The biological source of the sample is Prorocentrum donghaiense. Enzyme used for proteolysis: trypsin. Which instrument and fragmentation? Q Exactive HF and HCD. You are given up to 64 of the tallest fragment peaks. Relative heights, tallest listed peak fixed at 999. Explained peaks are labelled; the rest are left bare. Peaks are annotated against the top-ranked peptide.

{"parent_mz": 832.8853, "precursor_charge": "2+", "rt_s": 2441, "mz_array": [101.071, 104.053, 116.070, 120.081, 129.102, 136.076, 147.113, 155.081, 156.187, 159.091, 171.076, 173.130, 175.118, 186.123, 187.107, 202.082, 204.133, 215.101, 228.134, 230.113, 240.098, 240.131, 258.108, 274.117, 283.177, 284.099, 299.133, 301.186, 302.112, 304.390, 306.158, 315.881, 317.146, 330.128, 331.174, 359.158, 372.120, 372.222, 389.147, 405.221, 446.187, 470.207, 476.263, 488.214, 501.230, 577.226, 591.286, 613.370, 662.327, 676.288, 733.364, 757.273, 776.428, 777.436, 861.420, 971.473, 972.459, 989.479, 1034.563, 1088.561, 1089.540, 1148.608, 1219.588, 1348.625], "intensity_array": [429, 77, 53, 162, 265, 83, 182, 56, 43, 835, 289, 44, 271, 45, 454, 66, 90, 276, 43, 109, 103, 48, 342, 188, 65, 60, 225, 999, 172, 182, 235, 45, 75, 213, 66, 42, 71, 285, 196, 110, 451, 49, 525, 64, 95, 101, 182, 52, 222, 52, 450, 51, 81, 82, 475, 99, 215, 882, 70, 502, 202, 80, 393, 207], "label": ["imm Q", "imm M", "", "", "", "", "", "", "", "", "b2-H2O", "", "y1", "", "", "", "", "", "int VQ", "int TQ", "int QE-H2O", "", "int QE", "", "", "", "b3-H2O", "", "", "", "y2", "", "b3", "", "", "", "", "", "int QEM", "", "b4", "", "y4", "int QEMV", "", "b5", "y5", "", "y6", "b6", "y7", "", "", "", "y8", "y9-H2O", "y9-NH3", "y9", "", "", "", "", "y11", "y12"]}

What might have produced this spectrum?
STQEMVQQAADAVMR
Confidence: 0.90